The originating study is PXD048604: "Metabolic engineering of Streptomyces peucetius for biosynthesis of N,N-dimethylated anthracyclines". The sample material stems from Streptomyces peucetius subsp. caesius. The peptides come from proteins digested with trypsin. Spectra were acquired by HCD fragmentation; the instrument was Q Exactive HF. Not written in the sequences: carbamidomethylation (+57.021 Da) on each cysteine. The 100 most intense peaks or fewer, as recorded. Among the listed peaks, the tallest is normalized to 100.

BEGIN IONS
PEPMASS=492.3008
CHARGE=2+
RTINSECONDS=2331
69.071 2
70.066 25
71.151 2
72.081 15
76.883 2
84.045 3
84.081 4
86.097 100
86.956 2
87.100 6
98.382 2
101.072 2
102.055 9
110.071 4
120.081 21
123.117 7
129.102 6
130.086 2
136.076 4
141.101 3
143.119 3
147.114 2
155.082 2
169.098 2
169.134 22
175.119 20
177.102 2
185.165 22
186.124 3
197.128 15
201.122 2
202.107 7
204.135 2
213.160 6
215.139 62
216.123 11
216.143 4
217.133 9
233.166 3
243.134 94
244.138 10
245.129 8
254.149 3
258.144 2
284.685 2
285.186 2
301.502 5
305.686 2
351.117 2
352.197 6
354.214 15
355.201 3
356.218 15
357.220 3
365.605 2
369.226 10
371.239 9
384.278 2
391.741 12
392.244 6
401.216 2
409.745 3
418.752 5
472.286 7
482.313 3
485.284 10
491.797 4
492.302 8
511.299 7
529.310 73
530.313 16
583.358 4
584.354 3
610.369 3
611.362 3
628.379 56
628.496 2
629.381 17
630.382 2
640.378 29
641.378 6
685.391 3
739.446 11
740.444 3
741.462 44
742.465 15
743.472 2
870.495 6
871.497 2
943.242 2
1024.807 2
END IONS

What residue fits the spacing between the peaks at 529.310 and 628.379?
The separation is 99.069, consistent with valine (V) at residue mass 99.068.

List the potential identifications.
LEIVGTPVR, 99%

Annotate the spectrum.
| m/z | ion |
|---|---|
| 70.066 | immonium P |
| 72.081 | immonium V |
| 84.045 | immonium E-H2O |
| 86.097 | immonium L/I |
| 87.100 | immonium L/I iso1 |
| 102.055 | immonium E |
| 169.134 | int. PV-CO |
| 175.119 | y1 |
| 185.165 | int. IV-CO |
| 197.128 | int. PV |
| 213.160 | int. IV |
| 215.139 | a2 |
| 216.143 | a2 iso1 |
| 243.134 | b2 |
| 244.138 | b2 iso1 |
| 258.144 | int. VGT |
| 305.686 | y6-H2O++ |
| 354.214 | y3-NH3 |
| 356.218 | b3 |
| 357.220 | b3 iso1 |
| 371.239 | y3 |
| 472.286 | y4 |
| 511.299 | y5-H2O |
| 529.310 | y5 |
| 530.313 | y5 iso1 |
| 610.369 | y6-H2O |
| 628.379 | y6 |
| 629.381 | y6 iso1 |
| 630.382 | y6 iso2 |
| 741.462 | y7 |
| 742.465 | y7 iso1 |
| 743.472 | y7 iso2 |
Probable second peptide in the scan: FPVGTIPPR/2 at m/z 492.29, with b2 245.129, y3 369.226, b4 401.216, y5 583.358, y6 640.378, y7 739.446